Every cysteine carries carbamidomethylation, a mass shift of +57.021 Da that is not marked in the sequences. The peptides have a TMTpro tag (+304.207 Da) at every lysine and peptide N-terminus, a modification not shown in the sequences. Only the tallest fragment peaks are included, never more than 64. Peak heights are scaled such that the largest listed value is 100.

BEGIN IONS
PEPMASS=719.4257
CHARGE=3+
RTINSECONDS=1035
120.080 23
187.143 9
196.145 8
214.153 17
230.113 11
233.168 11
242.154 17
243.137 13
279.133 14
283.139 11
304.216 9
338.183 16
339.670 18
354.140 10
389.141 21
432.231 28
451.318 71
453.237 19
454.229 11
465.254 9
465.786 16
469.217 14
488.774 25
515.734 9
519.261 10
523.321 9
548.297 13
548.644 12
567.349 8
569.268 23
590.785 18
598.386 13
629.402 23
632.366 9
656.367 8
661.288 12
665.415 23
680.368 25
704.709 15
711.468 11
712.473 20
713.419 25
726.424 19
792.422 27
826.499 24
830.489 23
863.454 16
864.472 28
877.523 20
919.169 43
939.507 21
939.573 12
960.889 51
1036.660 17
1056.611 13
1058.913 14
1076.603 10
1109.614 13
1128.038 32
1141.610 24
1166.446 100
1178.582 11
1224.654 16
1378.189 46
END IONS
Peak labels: 451.318 y(1) +K | 598.386 y(2) +F | 711.468 y(3) +L | 826.499 y(4) +D | 939.573 y(5) +I | 548.297 b(2) +QD | 792.422 b(4) +ML | 863.454 b(5) +A | 713.419 precursor-H2O^3+ | 120.080 Imm-F
Putative peptide: QDMLALQIIDLFK
Est. probability: 99%
PTMs: only the fixed ones; Chemical formula: C87[13C]14H168N18[15N]4O26S; Share of listed intensity explained: 19%; Observed mass: 2155.255 Da

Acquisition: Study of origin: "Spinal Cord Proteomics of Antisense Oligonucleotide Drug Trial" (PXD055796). Sampled organism(s): Homo sapiens. Recorded for this sample: run type: fraction series; material: spinal cord tissue; extract: high-pH reversed-phase peptide fraction; fraction: 28. Protease: trypsin. Instrument: Orbitrap Astral, HCD.